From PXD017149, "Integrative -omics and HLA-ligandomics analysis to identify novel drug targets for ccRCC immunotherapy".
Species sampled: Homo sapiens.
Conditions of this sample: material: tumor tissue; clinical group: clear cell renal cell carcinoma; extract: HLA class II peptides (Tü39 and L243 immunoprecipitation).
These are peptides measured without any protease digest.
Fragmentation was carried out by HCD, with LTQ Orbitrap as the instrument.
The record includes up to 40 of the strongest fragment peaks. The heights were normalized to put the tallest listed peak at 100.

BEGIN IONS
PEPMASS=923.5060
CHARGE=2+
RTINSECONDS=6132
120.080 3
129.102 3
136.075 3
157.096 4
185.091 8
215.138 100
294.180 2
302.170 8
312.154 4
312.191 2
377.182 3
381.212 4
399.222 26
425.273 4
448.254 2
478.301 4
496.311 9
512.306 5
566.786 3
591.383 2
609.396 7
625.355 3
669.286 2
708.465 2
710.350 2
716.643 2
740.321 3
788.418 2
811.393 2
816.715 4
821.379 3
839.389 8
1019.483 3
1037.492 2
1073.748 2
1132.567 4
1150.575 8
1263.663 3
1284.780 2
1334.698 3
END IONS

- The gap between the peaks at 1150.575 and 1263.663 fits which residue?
  The gap amounts to 113.088; the matching residue is leucine or isoleucine (L/I) at residue mass 113.084.

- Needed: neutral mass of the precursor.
  1844.997 Da; that is (m/z − 1.00728) times 2.

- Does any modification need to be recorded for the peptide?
  No.

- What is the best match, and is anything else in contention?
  {"VATGFYAEPTLLALPSPV": 0.99}

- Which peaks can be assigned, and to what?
  - 120.080: imm F
- 136.075: imm Y
- 157.096: internal PS-CO
- 185.091: internal PS
- 215.138: y2
- 294.180: internal PTL-H2O
- 302.170: y3
- 312.191: internal PTL
- 377.182: internal ATGF
- 381.212: y4-H2O
- 399.222: y4
- 425.273: internal PTLL
- 496.311: internal PTLLA
- 512.306: y5
- 609.396: internal PTLLAL
- 710.350: b7
- 811.393: a8
- 821.379: b8-H2O
- 839.389: b8
- 1019.483: b10-H2O
- 1037.492: b10
- 1132.567: b11-H2O
- 1150.575: b11
- 1263.663: b12
- 1334.698: b13

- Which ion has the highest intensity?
  You are looking at y2 at m/z 215.138, which corresponds to the last 2 residues (PV), charge 1+.